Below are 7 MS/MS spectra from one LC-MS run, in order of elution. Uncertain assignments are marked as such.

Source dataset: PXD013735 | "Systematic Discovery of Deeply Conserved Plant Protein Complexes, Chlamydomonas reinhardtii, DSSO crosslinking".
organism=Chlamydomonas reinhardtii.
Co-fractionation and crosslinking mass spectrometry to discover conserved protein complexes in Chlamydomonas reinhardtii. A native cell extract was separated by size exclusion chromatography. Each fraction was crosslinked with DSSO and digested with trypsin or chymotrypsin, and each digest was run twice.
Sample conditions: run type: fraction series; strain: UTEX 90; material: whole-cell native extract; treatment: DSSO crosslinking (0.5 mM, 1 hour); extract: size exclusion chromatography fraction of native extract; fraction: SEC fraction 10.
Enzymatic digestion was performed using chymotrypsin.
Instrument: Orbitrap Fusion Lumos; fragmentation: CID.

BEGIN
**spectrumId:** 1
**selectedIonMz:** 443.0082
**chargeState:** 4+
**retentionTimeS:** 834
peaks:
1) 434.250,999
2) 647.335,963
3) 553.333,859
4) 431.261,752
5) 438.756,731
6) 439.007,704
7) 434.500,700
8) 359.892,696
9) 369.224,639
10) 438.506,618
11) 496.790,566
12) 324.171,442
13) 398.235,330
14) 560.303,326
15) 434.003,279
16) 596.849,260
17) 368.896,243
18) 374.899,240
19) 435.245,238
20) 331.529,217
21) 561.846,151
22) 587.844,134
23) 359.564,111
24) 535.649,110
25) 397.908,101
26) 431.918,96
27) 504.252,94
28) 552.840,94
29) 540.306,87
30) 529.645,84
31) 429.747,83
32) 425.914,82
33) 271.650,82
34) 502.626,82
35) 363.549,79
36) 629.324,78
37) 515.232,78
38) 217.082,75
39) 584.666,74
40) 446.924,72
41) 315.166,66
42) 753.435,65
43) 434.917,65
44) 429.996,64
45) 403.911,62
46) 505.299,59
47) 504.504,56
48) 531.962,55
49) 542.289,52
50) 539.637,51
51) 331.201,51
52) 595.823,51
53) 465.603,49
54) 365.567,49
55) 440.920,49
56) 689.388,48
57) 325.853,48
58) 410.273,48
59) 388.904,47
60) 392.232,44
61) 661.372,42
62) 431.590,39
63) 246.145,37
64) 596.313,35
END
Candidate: QKIRRQQAISEGKVQ, probable
Formula: C74H133N27O23 | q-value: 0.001 | Order not fixed by the main ion series: Q1-A8, G12-K13, V14-Q15
Assigned peaks:
246.15,y2 +VQ
431.26,y4 +GK
560.30,y5 +E
647.34,y6 +S
324.17,y6(2+)
505.30,b8(2+)
561.85,b9(2+) +I
374.90,b9(3+)
403.91,b10(3+) +S
446.92,b11(3+) +E
542.29,y5-H2O
271.65,y5-H2O(2+)
629.32,y6-H2O
315.17,y6-H2O(2+)
496.79,b8-NH3(2+)
552.84,b9-H2O(2+)
553.33,b9-NH3(2+)
596.85,b10-NH3(2+)
661.37,b11-NH3(2+)
689.39,b12-H2O(2+)
753.44,b13-H2O(2+)
438.51,precursor-H2O(4+)
438.76,precursor-NH3(4+)
217.08,internal SE
439.01,precursor-NH3(4+) isotope

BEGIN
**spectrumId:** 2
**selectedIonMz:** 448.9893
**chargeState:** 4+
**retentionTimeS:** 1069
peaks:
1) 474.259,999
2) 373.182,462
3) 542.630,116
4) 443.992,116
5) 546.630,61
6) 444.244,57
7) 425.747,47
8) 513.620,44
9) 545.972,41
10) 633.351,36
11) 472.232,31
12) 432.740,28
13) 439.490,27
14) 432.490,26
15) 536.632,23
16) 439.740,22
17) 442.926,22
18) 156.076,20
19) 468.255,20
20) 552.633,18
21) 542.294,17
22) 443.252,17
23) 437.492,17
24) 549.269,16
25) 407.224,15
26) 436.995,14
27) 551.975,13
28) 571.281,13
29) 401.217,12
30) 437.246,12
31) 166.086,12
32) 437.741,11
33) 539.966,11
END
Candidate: RTDVRGEEPGLTRVAH, likely
Assigned peaks:
156.08,y1 +H
425.75,y8(2+)
474.26,y13(3+)
373.18,b3 +RTD
472.23,b8(2+)
549.27,b10(2+) +PG
546.63,b15(3+)

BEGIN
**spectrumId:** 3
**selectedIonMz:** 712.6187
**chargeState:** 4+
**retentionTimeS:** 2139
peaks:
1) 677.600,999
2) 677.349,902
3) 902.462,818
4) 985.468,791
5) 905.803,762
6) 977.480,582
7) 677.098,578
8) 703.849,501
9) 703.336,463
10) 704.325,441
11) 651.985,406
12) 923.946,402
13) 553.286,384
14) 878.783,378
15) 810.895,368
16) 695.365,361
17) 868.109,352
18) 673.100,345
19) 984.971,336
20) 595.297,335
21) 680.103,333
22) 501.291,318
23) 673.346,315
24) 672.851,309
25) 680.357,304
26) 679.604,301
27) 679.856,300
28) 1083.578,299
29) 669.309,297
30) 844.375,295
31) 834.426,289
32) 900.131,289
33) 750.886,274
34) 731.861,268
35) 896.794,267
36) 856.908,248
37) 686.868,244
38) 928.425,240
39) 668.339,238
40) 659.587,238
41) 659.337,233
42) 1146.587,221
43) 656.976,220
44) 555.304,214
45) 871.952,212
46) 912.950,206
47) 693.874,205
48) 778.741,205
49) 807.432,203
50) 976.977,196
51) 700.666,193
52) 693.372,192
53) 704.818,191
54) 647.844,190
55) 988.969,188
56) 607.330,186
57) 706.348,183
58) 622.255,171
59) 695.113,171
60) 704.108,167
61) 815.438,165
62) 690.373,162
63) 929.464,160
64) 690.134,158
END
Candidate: AAAGGSVGKKYDEIDSAPEEKARGITIN, probable
Formula: C121H199N35O44 | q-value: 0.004 | Order not fixed by the main ion series: G4-V7, G8-Y11, S16-A17, P18-E19, E20-I25
Assigned peaks:
501.29,y9(2+)
693.37,y13(2+)
750.89,y14(2+) +D
807.43,y15(2+) +I
871.95,y16(2+) +E
929.46,y17(2+) +D
778.74,y21(3+)
878.78,y25(3+)
659.34,y25(4+)
902.46,y26(3+) +A
677.10,y26(4+)
553.29,b12(2+)
731.86,b15(2+) +EID
810.90,b17(2+) +SA
923.95,b19(2+) +PE
834.43,b25(3+)
868.11,b26(3+) +T
905.80,b27(3+) +I
659.59,y25(4+) isotope
677.35,y26(4+) isotope
677.60,y26(4+) 2nd isotope
693.87,y13(2+) isotope

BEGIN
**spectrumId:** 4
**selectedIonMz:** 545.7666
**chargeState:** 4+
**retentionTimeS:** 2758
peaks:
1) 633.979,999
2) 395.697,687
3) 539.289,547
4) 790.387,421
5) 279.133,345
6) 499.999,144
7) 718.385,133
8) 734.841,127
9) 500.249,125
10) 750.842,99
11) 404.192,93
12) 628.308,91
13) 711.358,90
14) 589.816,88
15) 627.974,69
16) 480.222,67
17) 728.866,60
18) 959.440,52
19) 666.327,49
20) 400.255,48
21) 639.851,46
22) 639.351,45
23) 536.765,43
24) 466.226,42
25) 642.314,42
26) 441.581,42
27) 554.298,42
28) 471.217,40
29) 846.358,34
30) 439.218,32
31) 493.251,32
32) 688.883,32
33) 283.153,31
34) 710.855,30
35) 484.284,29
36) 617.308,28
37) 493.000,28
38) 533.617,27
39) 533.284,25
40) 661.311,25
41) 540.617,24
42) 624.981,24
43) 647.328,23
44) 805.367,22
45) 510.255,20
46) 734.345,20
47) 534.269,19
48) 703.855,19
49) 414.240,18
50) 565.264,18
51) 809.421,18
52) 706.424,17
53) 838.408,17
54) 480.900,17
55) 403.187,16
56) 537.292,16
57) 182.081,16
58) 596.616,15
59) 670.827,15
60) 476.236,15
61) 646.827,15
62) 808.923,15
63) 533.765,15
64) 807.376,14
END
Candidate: C[+57.0215]TKVIC[+57.0215]DHLGVGC[+57.0215]KTGLPY at M+2, possible
Assigned peaks:
182.08,y1 +Y
279.13,y2 +P
838.41,y7
642.31,b11(2+)
670.83,b12(2+) +G
750.84,b13(2+) +C[+57.0215]
633.98,b17(3+)
666.33,b18(3+) +P
439.22,y8-H2O(2+)
400.26,internal KTGL

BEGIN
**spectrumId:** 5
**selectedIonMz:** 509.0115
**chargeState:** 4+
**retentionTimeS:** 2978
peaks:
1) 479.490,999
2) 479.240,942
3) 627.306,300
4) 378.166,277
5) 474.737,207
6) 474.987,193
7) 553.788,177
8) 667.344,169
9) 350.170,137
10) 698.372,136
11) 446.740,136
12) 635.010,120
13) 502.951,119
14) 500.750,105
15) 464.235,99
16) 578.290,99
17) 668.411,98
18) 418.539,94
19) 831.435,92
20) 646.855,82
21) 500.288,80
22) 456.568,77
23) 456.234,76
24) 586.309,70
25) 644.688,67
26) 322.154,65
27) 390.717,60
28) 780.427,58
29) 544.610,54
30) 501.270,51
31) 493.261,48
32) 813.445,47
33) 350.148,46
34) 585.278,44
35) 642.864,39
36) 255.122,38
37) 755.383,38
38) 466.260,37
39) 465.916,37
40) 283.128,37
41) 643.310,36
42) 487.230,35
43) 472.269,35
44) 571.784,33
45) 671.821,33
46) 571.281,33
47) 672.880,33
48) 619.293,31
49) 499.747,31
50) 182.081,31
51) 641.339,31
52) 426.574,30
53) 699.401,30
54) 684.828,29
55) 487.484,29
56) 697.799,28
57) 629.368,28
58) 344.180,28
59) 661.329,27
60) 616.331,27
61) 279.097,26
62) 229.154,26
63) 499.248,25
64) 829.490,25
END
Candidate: KYFEVIM[+15.9949]VDPAHNAIRN, likely
Assigned peaks:
446.74,y8(2+)
553.79,y10(2+) +VD
627.31,y11(2+) +M[+15.9949]
418.54,y11(3+)
456.23,y12(3+) +I
667.34,b5
780.43,b6 +I
390.72,b6(2+)
464.24,b7(2+) +M[+15.9949]
571.28,b9(2+) +VD
456.57,y12(3+) isotope
571.78,b9(2+) isotope

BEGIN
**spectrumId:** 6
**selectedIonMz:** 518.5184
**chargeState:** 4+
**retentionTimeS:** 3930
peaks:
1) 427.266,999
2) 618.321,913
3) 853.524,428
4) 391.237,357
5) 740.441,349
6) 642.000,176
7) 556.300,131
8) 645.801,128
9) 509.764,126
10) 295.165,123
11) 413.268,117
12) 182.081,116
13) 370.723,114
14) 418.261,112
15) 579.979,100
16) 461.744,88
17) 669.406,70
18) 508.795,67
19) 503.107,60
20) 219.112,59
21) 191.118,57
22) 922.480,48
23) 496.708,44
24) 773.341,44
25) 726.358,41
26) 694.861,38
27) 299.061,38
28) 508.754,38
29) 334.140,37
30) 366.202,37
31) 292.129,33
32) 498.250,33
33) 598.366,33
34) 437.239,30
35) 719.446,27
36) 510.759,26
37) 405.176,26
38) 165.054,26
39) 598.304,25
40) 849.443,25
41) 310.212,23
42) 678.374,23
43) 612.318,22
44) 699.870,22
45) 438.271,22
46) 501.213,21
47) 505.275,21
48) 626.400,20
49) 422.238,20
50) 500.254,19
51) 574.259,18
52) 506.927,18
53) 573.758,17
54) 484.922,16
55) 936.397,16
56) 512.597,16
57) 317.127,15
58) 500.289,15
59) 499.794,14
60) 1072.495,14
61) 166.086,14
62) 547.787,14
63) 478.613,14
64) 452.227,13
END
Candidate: FADALTAEAERDSRIVAVH, likely
Assigned peaks:
391.24,y7(2+)
484.92,y13(3+)
556.30,y15(3+) +LT
579.98,y16(3+) +A
618.32,y17(3+) +D
642.00,y18(3+) +A
219.11,b2 +FA
334.14,b3 +D
405.18,b4 +A
645.80,b12(2+)
500.25,b5-H2O
191.12,a2

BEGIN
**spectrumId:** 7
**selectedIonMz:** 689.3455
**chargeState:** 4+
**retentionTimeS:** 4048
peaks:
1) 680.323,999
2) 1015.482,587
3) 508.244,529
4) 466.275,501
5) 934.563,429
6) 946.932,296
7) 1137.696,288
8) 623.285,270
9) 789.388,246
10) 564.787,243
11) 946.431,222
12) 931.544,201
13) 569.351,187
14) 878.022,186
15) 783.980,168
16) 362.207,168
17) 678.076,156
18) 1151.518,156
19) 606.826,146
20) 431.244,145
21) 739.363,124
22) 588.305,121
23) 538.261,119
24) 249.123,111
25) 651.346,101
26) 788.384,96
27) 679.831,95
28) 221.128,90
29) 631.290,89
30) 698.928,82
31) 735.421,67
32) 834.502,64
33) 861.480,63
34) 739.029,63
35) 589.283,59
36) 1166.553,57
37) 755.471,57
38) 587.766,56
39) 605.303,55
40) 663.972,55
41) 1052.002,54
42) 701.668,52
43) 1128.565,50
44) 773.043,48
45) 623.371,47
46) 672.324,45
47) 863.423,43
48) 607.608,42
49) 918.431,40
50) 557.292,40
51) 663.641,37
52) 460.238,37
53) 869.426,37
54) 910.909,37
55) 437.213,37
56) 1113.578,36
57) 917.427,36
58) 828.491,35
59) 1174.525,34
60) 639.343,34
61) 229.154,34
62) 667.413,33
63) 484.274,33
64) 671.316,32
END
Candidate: GTPRPNEYFTEDRQEAPLITDRF at M+2, likely
Assigned peaks:
437.21,y3 +DRF
538.26,y4 +T
651.35,y5 +I
861.48,y7 +PL
431.24,y7(2+)
910.91,b15(2+)
607.61,b15(3+)
946.43,b16(2+) +A
631.29,b16(3+)
663.64,b17(3+) +P
739.03,b19(3+) +LI
663.97,b17(3+) isotope
739.36,b19(3+) isotope
946.93,b16(2+) isotope